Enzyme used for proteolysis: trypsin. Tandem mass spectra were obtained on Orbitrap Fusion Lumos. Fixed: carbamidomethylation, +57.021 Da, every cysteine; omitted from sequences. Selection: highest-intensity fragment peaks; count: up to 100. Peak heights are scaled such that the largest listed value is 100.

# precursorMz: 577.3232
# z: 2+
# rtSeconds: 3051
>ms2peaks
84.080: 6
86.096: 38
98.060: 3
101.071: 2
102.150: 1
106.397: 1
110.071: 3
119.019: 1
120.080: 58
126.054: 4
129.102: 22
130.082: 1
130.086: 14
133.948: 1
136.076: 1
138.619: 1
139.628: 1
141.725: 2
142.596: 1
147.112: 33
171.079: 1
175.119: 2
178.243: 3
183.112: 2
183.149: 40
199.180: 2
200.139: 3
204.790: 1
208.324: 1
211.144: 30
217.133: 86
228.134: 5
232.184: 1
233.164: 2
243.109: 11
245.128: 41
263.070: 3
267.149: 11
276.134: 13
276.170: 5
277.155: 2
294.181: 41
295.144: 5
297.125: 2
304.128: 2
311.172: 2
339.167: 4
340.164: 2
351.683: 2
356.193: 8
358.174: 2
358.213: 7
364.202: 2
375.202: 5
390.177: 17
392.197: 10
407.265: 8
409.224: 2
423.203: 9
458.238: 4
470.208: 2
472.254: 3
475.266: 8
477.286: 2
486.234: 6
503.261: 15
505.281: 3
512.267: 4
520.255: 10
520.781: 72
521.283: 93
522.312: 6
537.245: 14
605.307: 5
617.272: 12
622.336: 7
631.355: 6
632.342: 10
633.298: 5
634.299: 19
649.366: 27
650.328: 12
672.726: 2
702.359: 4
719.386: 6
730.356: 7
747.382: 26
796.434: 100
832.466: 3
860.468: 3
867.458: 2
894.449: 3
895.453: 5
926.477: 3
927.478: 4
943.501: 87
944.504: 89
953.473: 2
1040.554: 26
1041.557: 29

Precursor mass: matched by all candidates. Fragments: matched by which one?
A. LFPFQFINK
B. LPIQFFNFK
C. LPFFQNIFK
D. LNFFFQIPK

Option C, LPFFQNIFK.

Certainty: very high
Fragment assignments: 84.080 (immonium K-NH3), 86.096 (immonium L/I), 101.071 (immonium Q), 120.080 (immonium F), 129.102 (y1-H2O), 130.086 (y1-NH3), 147.112 (y1), 183.149 (a2), 200.139 (internal NI-CO), 211.144 (b2), 217.133 (internal PF-CO), 228.134 (internal NI), 243.109 (internal QN), 245.128 (internal PF), 267.149 (internal FF-CO), 276.134 (internal FQ), 276.170 (y2-H2O), 277.155 (y2-NH3), 294.181 (y2), 295.144 (internal FF), 356.193 (internal QNI), 358.213 (b3), 375.202 (internal NIF), 390.177 (internal FQN), 392.197 (internal PFF), 407.265 (y3), 423.203 (internal FFQ), 472.254 (y7^2), 477.286 (a4), 503.261 (internal FQNI), 505.281 (b4), 512.267 (y8-NH3^2), 520.255 (internal PFFQ), 520.781 (y8^2), 521.283 (y8^2 iso1), 537.245 (internal FFQN), 632.342 (y5-NH3), 634.299 (internal PFFQN), 649.366 (y5), 719.386 (a6), 730.356 (b6-NH3), 747.382 (b6), 796.434 (y6), 832.466 (a7), 860.468 (b7), 926.477 (y7-NH3), 943.501 (y7), 944.504 (y7 iso1), 1040.554 (y8), 1041.557 (y8 iso1)